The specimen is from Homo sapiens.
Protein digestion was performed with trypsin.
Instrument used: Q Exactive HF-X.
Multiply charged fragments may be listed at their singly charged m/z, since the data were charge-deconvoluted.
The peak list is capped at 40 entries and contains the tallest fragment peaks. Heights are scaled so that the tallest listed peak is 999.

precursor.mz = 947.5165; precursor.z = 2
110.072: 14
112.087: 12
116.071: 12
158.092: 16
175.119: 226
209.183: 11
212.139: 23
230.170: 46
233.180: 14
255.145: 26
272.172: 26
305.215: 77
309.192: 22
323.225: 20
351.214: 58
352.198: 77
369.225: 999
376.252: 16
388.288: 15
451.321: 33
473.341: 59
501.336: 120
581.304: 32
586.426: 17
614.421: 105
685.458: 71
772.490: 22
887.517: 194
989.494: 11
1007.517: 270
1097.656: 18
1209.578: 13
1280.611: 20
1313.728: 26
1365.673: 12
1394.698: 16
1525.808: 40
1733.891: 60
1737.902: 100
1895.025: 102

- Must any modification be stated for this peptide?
  Yes. Modification list: a TMTpro tag on the N-terminus.

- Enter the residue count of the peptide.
  It contains 15 residues.

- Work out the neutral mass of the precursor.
  1893.018 Da; that is (m/z − 1.00728) times 2.

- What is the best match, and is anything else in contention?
  [TMTpro]-PVLASDPLSEPDPPR
Chance of being right: 99%

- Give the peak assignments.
  369.225 → y3
1007.517 → y9
175.119 → y1
887.517 → b6
501.336 → b2
614.421 → b3
305.215 → tag ion
352.198 → y3-NH3
685.458 → b4
473.341 → a2
351.214 → y3-H2O
1525.808 → b12
581.304 → y5
255.145 → y2-NH3
272.172 → y2
1313.728 → b10
772.490 → b5
1280.611 → y12
1097.656 → b8
586.426 → a3
158.092 → y1-NH3
1209.578 → y11
112.087 → Imm-R-NH3